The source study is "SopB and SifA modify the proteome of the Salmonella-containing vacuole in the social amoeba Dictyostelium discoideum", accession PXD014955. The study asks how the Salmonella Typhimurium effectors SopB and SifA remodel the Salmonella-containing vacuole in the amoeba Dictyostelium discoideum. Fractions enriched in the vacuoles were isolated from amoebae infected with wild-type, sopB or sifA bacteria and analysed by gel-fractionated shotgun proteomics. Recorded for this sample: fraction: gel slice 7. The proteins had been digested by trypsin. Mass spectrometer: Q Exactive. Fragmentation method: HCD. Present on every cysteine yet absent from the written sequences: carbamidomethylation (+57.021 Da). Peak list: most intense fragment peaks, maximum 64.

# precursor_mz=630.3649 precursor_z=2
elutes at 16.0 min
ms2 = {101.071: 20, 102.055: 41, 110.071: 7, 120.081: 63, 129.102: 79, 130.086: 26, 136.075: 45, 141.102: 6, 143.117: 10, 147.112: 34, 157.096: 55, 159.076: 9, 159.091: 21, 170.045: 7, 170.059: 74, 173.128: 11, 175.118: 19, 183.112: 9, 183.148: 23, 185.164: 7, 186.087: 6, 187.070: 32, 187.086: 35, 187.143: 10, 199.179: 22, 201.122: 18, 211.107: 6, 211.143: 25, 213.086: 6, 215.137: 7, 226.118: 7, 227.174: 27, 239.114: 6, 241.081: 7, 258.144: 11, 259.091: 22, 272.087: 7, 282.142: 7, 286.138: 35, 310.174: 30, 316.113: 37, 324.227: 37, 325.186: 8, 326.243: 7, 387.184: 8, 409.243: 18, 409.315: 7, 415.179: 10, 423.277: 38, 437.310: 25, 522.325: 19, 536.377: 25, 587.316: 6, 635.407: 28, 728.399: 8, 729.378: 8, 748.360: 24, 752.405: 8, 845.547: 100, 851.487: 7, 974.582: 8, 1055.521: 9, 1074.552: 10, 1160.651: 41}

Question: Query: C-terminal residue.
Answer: K, lysine.

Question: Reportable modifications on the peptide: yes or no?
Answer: The answer is no.

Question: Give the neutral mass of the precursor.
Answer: (m/z − 1.00728) × 2 = 1258.715 Da.

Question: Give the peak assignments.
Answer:
102.055	imm. E
129.102	a2
130.086	y1-NH3
136.075	imm. Y
147.112	y1
157.096	b2
159.076	int(GE-CO)
183.148	int(PI-CO)
187.070	int(GE)
199.179	int(IL-CO)
211.143	int(PI)
227.174	int(IL)
241.081	int(EE-H2O)
258.144	a3
259.091	int(EE)
286.138	b3
310.174	y2
316.113	int(GEE)
324.227	int(PIL)
326.243	int(LLV)
387.184	a4
409.243	y3
415.179	b4
423.277	y7++
437.310	int(PILL)
522.325	y4
536.377	int(PILLV)
635.407	y5
845.547	y7
851.487	b8
974.582	y8
1160.651	y10

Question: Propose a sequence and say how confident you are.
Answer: VGEEPILLVYK
Estimated confidence: secure

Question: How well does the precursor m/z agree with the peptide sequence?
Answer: m/z calculated: 630.3659. Resulting error: -1.6 ppm.

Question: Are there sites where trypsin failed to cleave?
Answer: Missed cleavages: none.